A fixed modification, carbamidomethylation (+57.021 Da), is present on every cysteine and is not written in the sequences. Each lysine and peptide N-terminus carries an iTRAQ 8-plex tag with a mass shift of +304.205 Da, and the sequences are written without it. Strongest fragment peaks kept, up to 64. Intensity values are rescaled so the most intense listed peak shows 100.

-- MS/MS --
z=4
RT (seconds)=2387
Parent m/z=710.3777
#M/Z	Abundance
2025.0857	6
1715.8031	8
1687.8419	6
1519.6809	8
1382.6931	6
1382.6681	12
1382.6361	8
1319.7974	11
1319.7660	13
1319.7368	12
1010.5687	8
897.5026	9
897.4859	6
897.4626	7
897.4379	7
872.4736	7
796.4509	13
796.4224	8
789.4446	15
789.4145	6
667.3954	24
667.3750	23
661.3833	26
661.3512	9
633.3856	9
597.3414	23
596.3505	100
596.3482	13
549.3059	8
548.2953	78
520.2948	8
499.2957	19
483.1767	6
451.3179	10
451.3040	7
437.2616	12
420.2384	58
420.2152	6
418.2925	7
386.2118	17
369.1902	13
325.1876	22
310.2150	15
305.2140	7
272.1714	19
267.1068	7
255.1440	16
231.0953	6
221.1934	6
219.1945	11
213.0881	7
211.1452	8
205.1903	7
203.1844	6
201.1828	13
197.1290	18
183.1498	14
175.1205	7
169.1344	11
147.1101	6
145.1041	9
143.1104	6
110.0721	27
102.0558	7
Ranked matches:
  DQLQTFSEEHPVLLTEAPLNPR	firm, 99%
Mods: only the fixed ones
Share of listed intensity explained: 67%
Bonds covered: 15 of 21
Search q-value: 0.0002
Source protein: Actin related protein 1A (ACTR1A, A0ABI7XAL7)
Location: 97-118
Identified fragments:
- immonium E, 102.0558
- immonium H, 110.0721
- internal-PV-CO, 169.1344
- y1, 175.1205
- internal-PL-CO, 183.1498
- internal-PV, 197.1290
- internal-PL, 211.1452
- internal-TE-H2O, 213.0881
- internal-TE, 231.0953
- y2-NH3, 255.1440
- internal-EH, 267.1068
- y2, 272.1714
- whole tag, 305.2140
- internal-PLN, 325.1876
- y3-NH3, 369.1902
- y3, 386.2118
- b1, 420.2384
- y4, 499.2957
- a2, 520.2948
- b2, 548.2953
- y5, 596.3505
- a3, 633.3856
- b3, 661.3833
- y6, 667.3954
- b4, 789.4446
- y7, 796.4224
- b5-H2O, 872.4736
- y8, 897.4859
- y9, 1010.5687
- y12, 1319.7660
- b9, 1382.6681
- b15-H2O, 2025.0857

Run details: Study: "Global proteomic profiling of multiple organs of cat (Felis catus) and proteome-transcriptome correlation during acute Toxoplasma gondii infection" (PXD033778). Sample: Felis catus. Recorded for this sample: time: 7 days post-infection. Protein cleavage by trypsin. Run on TripleTOF 5600.